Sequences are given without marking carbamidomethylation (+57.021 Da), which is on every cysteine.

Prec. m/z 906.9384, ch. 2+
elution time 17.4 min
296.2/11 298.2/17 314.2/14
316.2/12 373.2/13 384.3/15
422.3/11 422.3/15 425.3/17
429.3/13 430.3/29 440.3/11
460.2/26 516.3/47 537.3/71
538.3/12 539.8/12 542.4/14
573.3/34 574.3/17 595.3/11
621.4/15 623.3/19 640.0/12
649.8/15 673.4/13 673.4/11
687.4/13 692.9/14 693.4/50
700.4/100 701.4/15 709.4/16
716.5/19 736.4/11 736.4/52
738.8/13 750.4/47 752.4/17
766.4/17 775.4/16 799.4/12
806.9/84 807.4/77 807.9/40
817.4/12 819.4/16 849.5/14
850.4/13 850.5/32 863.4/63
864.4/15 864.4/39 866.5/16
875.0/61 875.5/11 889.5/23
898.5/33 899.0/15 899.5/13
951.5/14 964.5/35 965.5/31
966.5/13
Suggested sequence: SLIDSGYLTYYDM(+15.99)KK
Probability correct: 99%
Other possibilities: n/a
PTMs: oxidation on M13; Elemental formula: C82H125N17O27S; Theoretical neutral mass: 1811.8652 Da; Precursor mass error: -1.6 ppm; Intensity explained: 42%; Source protein: Altered inheritance of mitochondria protein 6 (AIM6, Q07716); Taxon: Saccharomyces cerevisiae; Order not shown by the fragments: S1-L2, M13-K15
Labelled peaks:
422.3,y3
537.3,y4
700.4,y5
863.4,y6
964.5,y7
692.9,y11(2+)
750.4,y12(2+)
806.9,y13(2+)
314.2,b3
429.3,b4
516.3,b5
573.3,b6
736.4,b7
849.5,b8
296.2,b3-H2O
538.3,y4+i
574.3,b6+i
701.4,y5+i
864.4,y6+i

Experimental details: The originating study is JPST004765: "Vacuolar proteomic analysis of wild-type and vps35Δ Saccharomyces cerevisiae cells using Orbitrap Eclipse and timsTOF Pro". This sample is of Saccharomyces cerevisiae origin. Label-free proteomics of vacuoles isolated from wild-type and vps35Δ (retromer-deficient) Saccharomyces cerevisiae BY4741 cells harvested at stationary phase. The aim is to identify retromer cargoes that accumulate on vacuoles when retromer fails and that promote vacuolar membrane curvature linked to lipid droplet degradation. Sample conditions: strain: BY4741; material: isolated vacuoles; genotype: wild type; time: stationary phase. Proteolysis was carried out with trypsin. Low-resolution MS/MS; allow 0.5 m/z on fragment masses.